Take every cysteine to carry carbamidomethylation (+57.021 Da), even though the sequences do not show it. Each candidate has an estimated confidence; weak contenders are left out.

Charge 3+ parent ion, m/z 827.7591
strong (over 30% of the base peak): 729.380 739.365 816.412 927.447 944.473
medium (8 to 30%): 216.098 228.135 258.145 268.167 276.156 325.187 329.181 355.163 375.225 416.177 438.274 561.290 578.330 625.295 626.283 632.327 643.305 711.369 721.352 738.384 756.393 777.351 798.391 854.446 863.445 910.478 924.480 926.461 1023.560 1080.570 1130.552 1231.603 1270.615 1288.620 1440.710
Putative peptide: LNTGQEIPAVGLGTWQSPAGEVEK (99%)
Molecular formula: C109H173N29O37; Theoretical neutral mass: 2480.2547 Da; Precursor error: +0.3 ppm; Order not fixed by the main ion series: L1-N2, G4-E6, P8-A9, V10-G11, G20-E21, E23-K24
Annotation: int. NT (216.10), b2 (228.14), y2-H2O (258.15), int. PAV (268.17), y2 (276.16), int. PAVG (325.19), b3 (329.18), int. PAGE (355.16), y3 (375.23), int. TGQE (416.18), int. PAVGL (438.27), y5 (561.29), b6-H2O (625.30), b6-NH3 (626.28), y6 (632.33), b6 (643.31), y7-H2O (711.37), y14-NH3++ (721.35), y7 (729.38), b7-H2O (738.38), b7-NH3 (739.37), b7 (756.39), y8 (816.41), y17-H2O++ (854.45), y17++ (863.45), b9 (924.48), y9-H2O (926.46), y9-NH3 (927.45), y9 (944.47), b11 (1080.57), y10 (1130.55), y11 (1231.60), y12-H2O (1270.62), y12 (1288.62), y14-H2O (1440.71)

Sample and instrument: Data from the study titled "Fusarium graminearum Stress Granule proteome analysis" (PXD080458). The sample was prepared from Fusarium graminearum. The sample: extract: stress granule-enriched fraction. Proteins were cut into peptides with trypsin. Measured on Q Exactive.